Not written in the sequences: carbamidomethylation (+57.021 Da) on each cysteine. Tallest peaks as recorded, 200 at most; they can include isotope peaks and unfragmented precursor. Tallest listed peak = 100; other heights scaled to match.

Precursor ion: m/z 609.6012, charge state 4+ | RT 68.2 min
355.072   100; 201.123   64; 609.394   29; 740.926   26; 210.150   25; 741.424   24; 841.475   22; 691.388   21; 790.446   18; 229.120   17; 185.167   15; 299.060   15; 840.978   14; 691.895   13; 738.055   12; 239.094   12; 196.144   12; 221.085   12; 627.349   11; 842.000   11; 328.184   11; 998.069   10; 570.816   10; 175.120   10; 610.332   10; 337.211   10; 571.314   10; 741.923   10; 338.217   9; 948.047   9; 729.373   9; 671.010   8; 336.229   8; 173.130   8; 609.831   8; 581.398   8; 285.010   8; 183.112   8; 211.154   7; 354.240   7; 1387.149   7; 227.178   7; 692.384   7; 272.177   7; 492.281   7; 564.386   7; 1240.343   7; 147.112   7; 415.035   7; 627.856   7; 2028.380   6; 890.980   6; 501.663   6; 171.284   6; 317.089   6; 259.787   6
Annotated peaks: y1+ 175.120; y6+ 729.373; y9++ 570.816; y10++ 627.349; y11++ 691.388; y12++ 740.926; y13++ 790.446; y14++ 840.978; y17++ 998.069; b2+ 229.120; b3+ 328.184; a2+ 201.123; y9++ isotope 571.314; y10++ isotope 627.856; y11++ isotope 691.895; y12++ isotope 741.424; y12++ 2nd isotope 741.923; y14++ isotope 841.475
Call: DIVLTNVTVVQLLR(+14.02)QPCPVTR
Certainty: high
Not ruled out: none in contention
Modifications: methylation on R14
Molecular formula: C107H187N31O31S
Mass error: +1.1 ppm
Share of listed intensity explained: 40%
Taxon: Homo sapiens
Precursor neutral mass: 2434.376 Da

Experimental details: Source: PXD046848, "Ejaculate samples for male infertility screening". This one is from Homo sapiens. Digestion: trypsin. The mass spectrometer was Q Exactive HF.